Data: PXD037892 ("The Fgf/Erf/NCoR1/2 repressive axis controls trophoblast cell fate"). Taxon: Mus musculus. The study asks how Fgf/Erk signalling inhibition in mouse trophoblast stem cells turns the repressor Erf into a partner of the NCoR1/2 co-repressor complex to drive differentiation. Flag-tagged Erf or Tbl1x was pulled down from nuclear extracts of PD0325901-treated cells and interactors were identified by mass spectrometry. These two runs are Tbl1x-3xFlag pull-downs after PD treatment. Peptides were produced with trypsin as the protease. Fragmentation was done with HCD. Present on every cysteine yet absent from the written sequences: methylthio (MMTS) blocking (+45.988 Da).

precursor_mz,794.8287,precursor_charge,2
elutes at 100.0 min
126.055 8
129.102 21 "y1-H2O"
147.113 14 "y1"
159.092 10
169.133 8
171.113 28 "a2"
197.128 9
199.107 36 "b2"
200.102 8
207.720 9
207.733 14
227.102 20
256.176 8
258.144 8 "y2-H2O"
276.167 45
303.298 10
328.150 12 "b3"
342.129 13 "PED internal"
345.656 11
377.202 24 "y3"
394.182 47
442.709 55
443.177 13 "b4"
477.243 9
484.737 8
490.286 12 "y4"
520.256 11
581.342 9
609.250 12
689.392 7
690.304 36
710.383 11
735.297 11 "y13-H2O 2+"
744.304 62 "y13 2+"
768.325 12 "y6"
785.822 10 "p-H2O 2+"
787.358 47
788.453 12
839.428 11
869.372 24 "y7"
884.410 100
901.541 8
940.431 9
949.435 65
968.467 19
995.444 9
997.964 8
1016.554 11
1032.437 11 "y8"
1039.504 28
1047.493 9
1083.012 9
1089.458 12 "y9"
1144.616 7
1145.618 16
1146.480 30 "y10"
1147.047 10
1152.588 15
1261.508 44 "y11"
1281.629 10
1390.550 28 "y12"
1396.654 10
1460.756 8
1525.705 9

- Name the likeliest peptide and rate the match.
  * TPEDGGYTCEITEK, probability 99%

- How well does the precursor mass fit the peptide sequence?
  Referenced to the computed m/z of 794.8289, the error is -0.3 ppm.

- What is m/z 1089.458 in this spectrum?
  The peak at m/z 1089.458 is y9: the last 9 residues (GYTCEITEK), charge 1+.

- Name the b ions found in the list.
  b2, b3 and b4.